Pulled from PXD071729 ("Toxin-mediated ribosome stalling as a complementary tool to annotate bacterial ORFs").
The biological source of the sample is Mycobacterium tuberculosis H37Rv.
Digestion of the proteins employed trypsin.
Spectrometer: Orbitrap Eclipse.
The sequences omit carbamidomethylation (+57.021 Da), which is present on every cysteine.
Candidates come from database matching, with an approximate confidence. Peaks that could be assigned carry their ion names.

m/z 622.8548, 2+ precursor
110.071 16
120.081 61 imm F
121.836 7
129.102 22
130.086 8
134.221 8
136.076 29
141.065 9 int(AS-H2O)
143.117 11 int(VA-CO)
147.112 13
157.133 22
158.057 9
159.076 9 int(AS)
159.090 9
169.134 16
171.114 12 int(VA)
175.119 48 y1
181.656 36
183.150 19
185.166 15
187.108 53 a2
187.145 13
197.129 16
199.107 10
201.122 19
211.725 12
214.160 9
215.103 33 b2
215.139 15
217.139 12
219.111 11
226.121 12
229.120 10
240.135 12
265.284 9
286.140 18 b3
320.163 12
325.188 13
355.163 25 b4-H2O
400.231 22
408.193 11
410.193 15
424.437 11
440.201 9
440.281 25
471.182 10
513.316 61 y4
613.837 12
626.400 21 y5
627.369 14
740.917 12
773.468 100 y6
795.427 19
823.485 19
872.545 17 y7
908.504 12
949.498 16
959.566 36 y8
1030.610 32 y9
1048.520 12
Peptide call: DVASVFLPLQR
Certainty: 99%
Mods: none | Molecular formula: C57H93N15O16 | Monoisotopic mass: 1243.6925 Da | Share of listed intensity explained: 46% | Stretches of unproven order: D1-V2, P8-Q10